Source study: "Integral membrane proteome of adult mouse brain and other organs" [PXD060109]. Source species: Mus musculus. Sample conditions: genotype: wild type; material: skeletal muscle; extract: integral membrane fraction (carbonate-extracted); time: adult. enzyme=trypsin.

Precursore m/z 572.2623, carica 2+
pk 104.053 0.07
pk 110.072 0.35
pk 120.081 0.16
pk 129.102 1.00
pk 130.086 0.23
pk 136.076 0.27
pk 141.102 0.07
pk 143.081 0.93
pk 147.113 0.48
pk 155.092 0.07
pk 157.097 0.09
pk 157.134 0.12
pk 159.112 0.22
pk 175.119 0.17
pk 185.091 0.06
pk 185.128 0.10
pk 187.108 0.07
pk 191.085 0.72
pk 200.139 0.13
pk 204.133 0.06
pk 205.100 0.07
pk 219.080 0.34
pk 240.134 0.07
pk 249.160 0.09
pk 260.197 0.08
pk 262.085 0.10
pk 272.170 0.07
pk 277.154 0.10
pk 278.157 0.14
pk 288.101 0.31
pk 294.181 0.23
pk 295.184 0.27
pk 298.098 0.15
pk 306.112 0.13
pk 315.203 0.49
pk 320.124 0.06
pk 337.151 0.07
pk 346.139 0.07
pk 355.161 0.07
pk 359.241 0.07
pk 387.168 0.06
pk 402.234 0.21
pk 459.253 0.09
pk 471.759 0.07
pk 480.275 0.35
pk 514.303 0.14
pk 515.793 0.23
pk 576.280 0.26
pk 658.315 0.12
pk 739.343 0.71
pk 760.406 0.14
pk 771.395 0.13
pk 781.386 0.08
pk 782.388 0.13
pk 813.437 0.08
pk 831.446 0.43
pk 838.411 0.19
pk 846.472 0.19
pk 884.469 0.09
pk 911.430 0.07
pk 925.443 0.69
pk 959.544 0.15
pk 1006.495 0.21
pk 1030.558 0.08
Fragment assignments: 147.113 = y1 +K, 315.203 = y3 +PA, 402.234 = y4 +S, 576.280 = y5 +C(+71.04), 739.343 = y6 +Y, 838.411 = y7 +V, 925.443 = y8 +S, 219.080 = b2 +SM, 306.112 = b3 +S, 129.102 = y1-18, 130.086 = y1-17, 200.139 = y2-18, 288.101 = b3-18, 387.168 = b4-18, 191.085 = a2, 104.053 = immonium M, 136.076 = immonium Y
Possible identities:
1. SMSVYC(+71.04)SPAK	fairly confident, 90%
Modifications: propionamide on C6
Elemental formula: C48H78N12O16S2
Matched intensity: 47%
From protein: Sarcoplasmic/endoplasmic reticulum calcium ATPase 1 (Atp2a1, Q8R429)